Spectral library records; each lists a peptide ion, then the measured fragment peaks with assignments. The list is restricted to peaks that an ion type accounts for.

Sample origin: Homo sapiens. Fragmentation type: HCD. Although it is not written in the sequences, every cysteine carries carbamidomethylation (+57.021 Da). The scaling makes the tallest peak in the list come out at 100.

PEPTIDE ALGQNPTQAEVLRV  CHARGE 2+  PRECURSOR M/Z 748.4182
- 1012.577	100 (y9)
- 1126.621	33 (y10)
- 157.133	26 (a2)
- 185.128	25 (b2)
- 686.419	20 (y6)
- 915.524	15 (y8)
- 186.087	11 (int. GQ)
- 814.477	10 (y7)
- 615.383	9 (y5)
- 506.792	9 (y9²⁺)
- 486.340	9 (y4)
- 1312.702	8 (y12 isotope)
- 1311.698	8 (y12)
- 300.130	7 (int. GQN)
- 299.171	7 (int. LGQ)
- 387.271	6 (y3)
- 158.092	6 (int. GQ-CO)
- 274.187	6 (y2)
- 994.570	5 (y9-H2O)
- 370.208	5 (b4)
- 995.551	5 (y9-NH3)
- 327.166	4 (int. PTQ)
- 797.451	4 (y7-NH3)
- 242.150	4 (b3)
- 199.108	4 (int. PT)
- 467.225	4 (b5-NH3)
- 243.109	4 (int. QN)
- 212.102	4 (int. NP)
- 257.160	3 (y2-NH3)
Probability: 99%

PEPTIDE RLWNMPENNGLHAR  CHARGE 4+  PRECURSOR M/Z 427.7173
- 570.314	100 (b4)
- 504.254	41 (y9²⁺)
- 781.405	32 (y7)
- 910.447	20 (y8)
- 199.107	19 (int. PE-CO)
- 383.215	18 (y3)
- 542.319	17 (a4)
- 553.320	14 (y5)
- 246.156	13 (y2)
- 227.102	13 (int. PE)
- 495.741	12 (y9-NH3²⁺)
- 673.359	10 (a5)
- 667.364	10 (y6)
- 270.192	9 (b2)
- 175.119	9 (y1)
- 336.505	9 (y9³⁺)
- 446.723	8 (y8-H2O²⁺)
- 701.357	5 (b5)
- 764.378	5 (y7-NH3)
- 456.276	5 (b3)
- 893.424	5 (y8-NH3)
- 110.072	5 (Imm-H)
- 341.146	4 (int. PEN)
- 455.728	4 (y8²⁺)
- 892.436	4 (y8-H2O)
- 192.111	3 (y3²⁺)
- 391.206	3 (y7²⁺)
- 159.091	3 (Imm-W)
- 242.198	3 (a2)
- 366.188	2 (y3-NH3)
- 253.166	2 (b2-NH3)
- 495.250	2 (y9-H2O²⁺)
- 157.108	2 (y1-H2O)
- 382.693	2 (y7-NH3²⁺)
- 209.103	2 (int. HA)
Probability: 99%

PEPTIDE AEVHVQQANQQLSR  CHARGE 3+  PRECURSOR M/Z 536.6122
- 745.393	100 (y6)
- 375.234	89 (y3)
- 631.351	87 (y5)
- 503.292	85 (y4)
- 437.213	75 (b4)
- 664.339	73 (b6)
- 262.150	72 (y2)
- 792.398	61 (b7)
- 237.134	51 (int. VH)
- 175.119	47 (y1)
- 173.092	44 (a2)
- 201.087	40 (b2)
- 728.367	40 (y6-NH3)
- 614.322	35 (y5-NH3)
- 816.430	31 (y7)
- 799.404	26 (y7-NH3)
- 110.071	25 (Imm-H)
- 307.174	23 (y5-H2O²⁺)
- 486.265	22 (y4-NH3)
- 409.217	22 (a4)
- 863.436	22 (b8)
- 209.139	21 (int. VH-CO)
- 332.673	21 (b6²⁺)
- 336.202	18 (int. VHV)
- 396.703	18 (b7²⁺)
- 366.176	16 (int. EVH)
- 977.475	14 (b9)
- 245.123	14 (y2-NH3)
- 201.123	12 (int. LS)
- 243.144	10 (y4-H2O²⁺)
- 348.165	10 (int. EVH-H2O)
- 613.336	10 (y5-H2O)
Probability: 99%

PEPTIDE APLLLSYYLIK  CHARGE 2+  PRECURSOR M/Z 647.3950
- 899.520	100 (y7)
- 1012.604	98 (y8)
- 169.097	76 (b2)
- 786.441	67 (y6)
- 282.181	57 (b3)
- 1125.699	50 (y9)
- 183.149	38 (int. PL-CO)
- 141.102	38 (a2)
- 211.144	35 (int. PL)
- 324.228	23 (int. PLL)
- 147.113	23 (y1)
- 395.266	23 (b4)
- 699.411	13 (y5)
- 611.880	13 (y10²⁺)
- 373.281	11 (y3)
- 367.271	11 (a4)
- 527.251	10 (int. LSYY)
- 201.124	9 (int. LS)
- 173.129	9 (int. LS-CO)
- 414.166	9 (int. SYY)
- 199.181	8 (int. LL-CO)
- 227.177	7 (int. LL)
- 437.314	7 (int. PLLL)
- 260.196	6 (y2)
- 212.145	6 (int. PL isotope)
- 264.171	5 (b3-H2O)
Probability: 99%